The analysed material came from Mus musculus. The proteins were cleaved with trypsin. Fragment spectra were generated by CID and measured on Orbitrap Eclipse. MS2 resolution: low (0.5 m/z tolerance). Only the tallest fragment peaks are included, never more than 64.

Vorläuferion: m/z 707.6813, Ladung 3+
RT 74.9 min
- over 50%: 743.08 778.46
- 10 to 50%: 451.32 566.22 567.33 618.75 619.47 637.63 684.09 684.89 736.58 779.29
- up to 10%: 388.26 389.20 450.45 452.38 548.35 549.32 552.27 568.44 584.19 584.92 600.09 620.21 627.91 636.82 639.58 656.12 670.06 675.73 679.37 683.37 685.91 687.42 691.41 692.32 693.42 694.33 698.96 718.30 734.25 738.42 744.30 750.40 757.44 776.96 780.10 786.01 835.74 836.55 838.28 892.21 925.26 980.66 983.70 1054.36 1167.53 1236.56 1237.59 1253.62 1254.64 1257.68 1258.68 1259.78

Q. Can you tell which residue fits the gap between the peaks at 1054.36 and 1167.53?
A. Subtraction gives 113.17, which matches the residue mass of leucine or isoleucine (L/I) (113.08).

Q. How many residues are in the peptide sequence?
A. It has 13 residues.

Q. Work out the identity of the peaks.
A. y1 +K(tmtpro) = 451.32, y2 +D = 566.22, y3 +A = 637.63, y4 +V = 736.58, b4 = 838.28, b6 +SE = 1054.36, b7 +L = 1167.53, b8 +S = 1254.64, b8^2 = 627.91, b9^2 +M = 693.42, b10^2 +V = 743.08, b11^2 +A = 778.46, y2-H2O = 548.35, b8-H2O^2 = 618.75, y1 iso1 = 452.38, y2 iso1 = 567.33

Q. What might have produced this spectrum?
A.
* (tmtpro)-DEEC(cam)SELSMVADK(tmtpro) [almost certain, 99%]

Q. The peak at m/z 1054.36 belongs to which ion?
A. m/z 1054.36 = b6; the first 6 residues (DEECSE), charge 1+.

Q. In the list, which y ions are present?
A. y1, y2, y3 and y4.